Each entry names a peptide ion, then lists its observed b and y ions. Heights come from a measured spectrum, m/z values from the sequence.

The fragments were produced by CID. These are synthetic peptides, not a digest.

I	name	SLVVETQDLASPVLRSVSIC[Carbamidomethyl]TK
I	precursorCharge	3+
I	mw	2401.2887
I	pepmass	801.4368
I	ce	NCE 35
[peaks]
	261.1412   1 [y4++]
	300.1918   9 [b3]
	304.6573   1 [y5++]
	354.1915   1 [y6++]
	399.2602   7 [b4]
	408.1911   1 [y3]
	475.7580   2 [y8++]
	521.2752   1 [y4]
	528.3028   5 [b5]
	532.3000   4 [y9++]
	608.3073   6 [y5]
	629.3505   4 [b6]
	630.3607   40 [y11++]
	673.8766   45 [y12++]
	707.3756   3 [y6]
	709.3952   32 [y13++]
	757.4091   8 [b7]
	765.9373   16 [y14++]
	794.4077   2 [y7]
	823.4507   23 [y15++]
	848.4674   2 [b16++]
	872.4360   4 [b8]
	887.4800   22 [y16++]
	938.0038   49 [y17++]
	941.5176   4 [b18++]
	950.5088   2 [y8]
	985.5201   8 [b9]
	1002.5251   68 [y18++]
	1052.0593   100 [y19++]
	1056.5571   9 [b10]
	1063.5929   1 [y9]
	1101.5935   36 [y20++]
	1128.5989   1 [b21++]
	1143.5892   6 [b11]
	1162.6613   1 [y10]
	1240.6420   1 [b12]
	1259.7140   1 [y11]
	1339.7103   1 [b13]
	1346.7461   1 [y12]
	1417.7832   1 [y13]
	1452.7944   1 [b14]
	1794.9960   1 [b17]

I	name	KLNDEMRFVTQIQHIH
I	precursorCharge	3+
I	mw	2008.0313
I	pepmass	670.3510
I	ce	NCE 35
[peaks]
	236.1317   1 [b4++]
	242.1863   1 [b2]
	269.1608   3 [y2]
	324.1848   1 [y5++]
	356.2292   1 [b3]
	366.1733   1 [b6++]
	388.2141   1 [y6++]
	406.2197   3 [y3]
	438.7379   1 [y7++]
	444.2238   1 [b7++]
	471.2562   6 [b4]
	488.2722   1 [y8++]
	534.2783   3 [y4]
	561.8063   1 [y9++]
	567.2922   6 [b9++]
	600.2988   4 [b5]
	617.8161   4 [b10++]
	639.8569   1 [y10++]
	647.3624   4 [y5]
	681.8453   4 [b11++]
	705.3771   14 [y11++]
	731.3392   1 [b6]
	738.3874   7 [b12++]
	769.8984   18 [y12++]
	775.4210   2 [y6]
	802.4167   16 [b13++]
	827.4119   3 [y13++]
	870.9462   42 [b14++]
	876.4686   9 [y7]
	884.4334   33 [y14++]
	887.4404   1 [b7]
	927.4882   100 [b15++]
	940.9754   42 [y15++]
	975.5370   1 [y8]
	1034.5088   1 [b8]
	1122.6055   2 [y9]
	1133.5771   2 [b9]
	1234.6249   1 [b10]
	1362.6835   1 [b11]
	1409.7471   1 [y11]
	1475.7675   1 [b12]
	1603.8260   1 [b13]
	1740.8850   1 [b14]

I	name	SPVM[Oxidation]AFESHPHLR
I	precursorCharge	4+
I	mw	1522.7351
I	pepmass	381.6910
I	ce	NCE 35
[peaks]
	142.4255   1 [y3+++]
	175.1190   1 [y1]
	185.0921   2 [b2]
	213.1346   1 [y3++]
	220.4627   1 [y5+++]
	249.4734   4 [y6+++]
	261.6610   8 [y4++]
	284.1605   3 [b3]
	288.2030   1 [y2]
	292.4876   2 [y7+++]
	330.1904   6 [y5++]
	341.5104   14 [y8+++]
	365.1894   3 [y9+++]
	373.7065   25 [y6++]
	412.8537   2 [b11+++]
	414.2012   4 [y10+++]
	425.2619   2 [y3]
	431.1959   13 [b4]
	438.2278   100 [y7++]
	447.2240   18 [y11+++]
	450.5484   1 [b12+++]
	479.5750   13 [y12+++]
	502.2330   55 [b5]
	511.7620   31 [y8++]
	522.3147   11 [y4]
	547.2805   7 [y9++]
	550.2475   1 [b10++]
	618.7770   1 [b11++]
	620.7982   1 [y10++]
	649.3014   4 [b6]
	659.3736   1 [y5]
	670.3324   1 [y11++]
	675.3190   1 [b12++]
	746.4056   1 [y6]
	778.3440   1 [b7]
	865.3760   1 [b8]

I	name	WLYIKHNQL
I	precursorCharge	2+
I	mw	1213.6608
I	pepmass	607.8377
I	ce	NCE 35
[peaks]
	256.1348   3 [y4++]
	260.1605   5 [y2]
	300.1707   43 [b2]
	320.1823   1 [y5++]
	374.2034   5 [y3]
	421.2396   1 [b6++]
	458.2560   91 [y7++]
	463.2340   32 [b3]
	478.2610   13 [b7++]
	511.2623   31 [y4]
	514.7980   21 [y8++]
	542.2903   67 [b8++]
	576.3181   37 [b4]
	639.3573   34 [y5]
	704.4130   5 [b5]
	752.4413   37 [y6]
	841.4719   2 [b6]
	915.5047   100 [y7]
	955.5148   12 [b7]
	1028.5887   4 [y8]
	1083.5735   1 [b8]

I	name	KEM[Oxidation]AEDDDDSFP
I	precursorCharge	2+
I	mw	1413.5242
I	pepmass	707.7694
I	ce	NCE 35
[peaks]
	258.1448   2 [b2]
	263.1390   4 [y2]
	350.1711   1 [y3]
	405.1802   6 [b3]
	418.1606   4 [b7++]
	465.1980   5 [y4]
	476.2173   7 [b4]
	533.1875   8 [b9++]
	576.7035   11 [b10++]
	580.2249   8 [y5]
	605.2599   10 [b5]
	650.2377   58 [b11++]
	695.2519   12 [y6]
	720.2869   2 [b6]
	810.2788   5 [y7]
	835.3138   5 [b7]
	939.3214   7 [y8]
	950.3408   1 [b8]
	1010.3585   2 [y9]
	1065.3677   4 [b9]
	1152.3998   19 [b10]
	1157.3939   2 [y10]
	1286.4365   2 [y11]
	1299.4681   100 [b11]

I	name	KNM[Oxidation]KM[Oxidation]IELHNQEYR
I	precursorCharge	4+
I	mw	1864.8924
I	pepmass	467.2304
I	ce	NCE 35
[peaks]
	173.4300   2 [b4+++]
	175.1190   7 [y1]
	234.1161   1 [y3++]
	243.1452   5 [b2]
	259.6414   2 [b4++]
	260.1365   2 [b6+++]
	298.1454   3 [y4++]
	303.1507   3 [b7+++]
	333.1591   4 [b5++]
	338.1823   61 [y2]
	355.1668   17 [y5++]
	363.5088   2 [y8+++]
	386.5317   11 [b9+++]
	390.1806   9 [b3]
	401.2035   5 [y9+++]
	423.6963   16 [y6++]
	424.5460   28 [b10+++]
	450.2153   33 [y10+++]
	454.2224   24 [b7++]
	467.2249   1 [y3]
	467.2322   1 [b11+++]
	480.2383   33 [y7++]
	492.9136   7 [y11+++]
	510.2464   25 [b12+++]
	510.7645   25 [b8++]
	518.2755   16 [b4]
	541.9254   7 [y12+++]
	544.7596   16 [y8++]
	579.2939   21 [b9++]
	579.9398   100 [y13+++]
	595.2834   17 [y4]
	601.3016   43 [y9++]
	636.3154   8 [b10++]
	665.3109   1 [b5]
	674.8193   12 [y10++]
	700.3447   3 [b11++]
	709.3264   14 [y5]
	738.8668   1 [y11++]
	764.8660   1 [b12++]
	778.3950   1 [b6]
	812.3845   1 [y12++]
	846.3853   2 [y6]
	846.3976   2 [b13++]
	869.4060   1 [y13++]
	907.4376   1 [b7]
	959.4694   1 [y7]
	1020.5217   1 [b8]
	1088.5120   1 [y8]

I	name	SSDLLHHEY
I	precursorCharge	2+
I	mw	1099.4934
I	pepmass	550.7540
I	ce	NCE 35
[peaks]
	175.0713   4 [b2]
	182.0812   5 [y1]
	290.0983   39 [b3]
	293.1244   29 [y4++]
	311.1237   3 [y2]
	327.1663   1 [b6++]
	349.6665   2 [y5++]
	395.6957   9 [b7++]
	403.1823   23 [b4]
	406.2085   15 [y6++]
	448.1827   45 [y3]
	460.2170   100 [b8++]
	463.7220   47 [y7++]
	507.2380   20 [y8++]
	516.2664   14 [b5]
	585.2416   68 [y4]
	653.3253   21 [b6]
	698.3256   48 [y5]
	790.3842   35 [b7]
	811.4097   24 [y6]
	919.4268   9 [b8]
	926.4366   21 [y7]
	1013.4687   1 [y8]